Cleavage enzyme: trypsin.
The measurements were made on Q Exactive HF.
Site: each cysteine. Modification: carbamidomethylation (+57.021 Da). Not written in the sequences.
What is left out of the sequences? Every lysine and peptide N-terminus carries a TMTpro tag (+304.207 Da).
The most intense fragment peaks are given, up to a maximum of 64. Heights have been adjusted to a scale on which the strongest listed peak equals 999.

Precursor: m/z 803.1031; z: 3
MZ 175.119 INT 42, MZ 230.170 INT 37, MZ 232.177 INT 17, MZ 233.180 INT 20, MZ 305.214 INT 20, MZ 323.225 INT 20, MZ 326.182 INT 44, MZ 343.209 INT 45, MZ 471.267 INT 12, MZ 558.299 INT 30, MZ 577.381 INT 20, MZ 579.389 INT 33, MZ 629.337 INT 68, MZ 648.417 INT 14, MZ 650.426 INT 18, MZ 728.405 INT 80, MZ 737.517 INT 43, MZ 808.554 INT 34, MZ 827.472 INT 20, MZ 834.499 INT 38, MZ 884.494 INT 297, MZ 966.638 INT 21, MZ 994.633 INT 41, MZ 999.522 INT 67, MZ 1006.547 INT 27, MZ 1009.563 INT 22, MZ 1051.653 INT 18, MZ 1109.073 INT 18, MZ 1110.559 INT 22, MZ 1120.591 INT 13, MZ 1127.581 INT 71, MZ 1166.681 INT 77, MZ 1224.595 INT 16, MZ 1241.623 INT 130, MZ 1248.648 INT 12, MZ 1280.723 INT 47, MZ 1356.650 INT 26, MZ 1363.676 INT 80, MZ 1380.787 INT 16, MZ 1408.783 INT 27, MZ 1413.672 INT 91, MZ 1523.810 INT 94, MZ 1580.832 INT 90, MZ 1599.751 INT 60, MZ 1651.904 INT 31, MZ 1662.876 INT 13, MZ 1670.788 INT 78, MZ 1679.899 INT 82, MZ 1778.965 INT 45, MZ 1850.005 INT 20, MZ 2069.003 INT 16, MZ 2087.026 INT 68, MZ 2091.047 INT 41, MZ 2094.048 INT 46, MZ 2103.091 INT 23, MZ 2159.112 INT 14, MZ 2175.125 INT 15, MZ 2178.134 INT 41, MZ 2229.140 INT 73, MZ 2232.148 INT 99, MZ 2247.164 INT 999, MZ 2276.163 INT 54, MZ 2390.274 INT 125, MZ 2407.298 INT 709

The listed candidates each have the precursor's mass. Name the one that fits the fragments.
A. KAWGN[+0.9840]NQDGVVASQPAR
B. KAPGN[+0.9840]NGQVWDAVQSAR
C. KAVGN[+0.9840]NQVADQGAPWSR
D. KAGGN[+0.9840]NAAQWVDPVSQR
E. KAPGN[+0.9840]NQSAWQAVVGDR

KAWGN[+0.9840]NQDGVVASQPAR, choice A.

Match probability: 0.99
Annotated peaks:
prec	2407.298
y9	884.494
y12	1241.623
b8	1523.810
y14	1413.672
b9	1580.832
b10	1679.899
y7	728.405
y16	1670.788
b5	1166.681
y11	1127.581
y6	629.337
y10	999.522
y15	1599.751
b6	1280.723
b11	1778.965
y3	343.209
y3-17	326.182
b1	737.517
y1	175.119
b3	994.633
b2	808.554
a10	1651.904
y5	558.299
b7	1408.783
y13	1356.650
y11-17	1110.559
a3	966.638
b12	1850.005
intact tag	305.214
y8	827.472
b4	1051.653
y12-17	1224.595
a7	1380.787
b10-17	1662.876
y4	471.267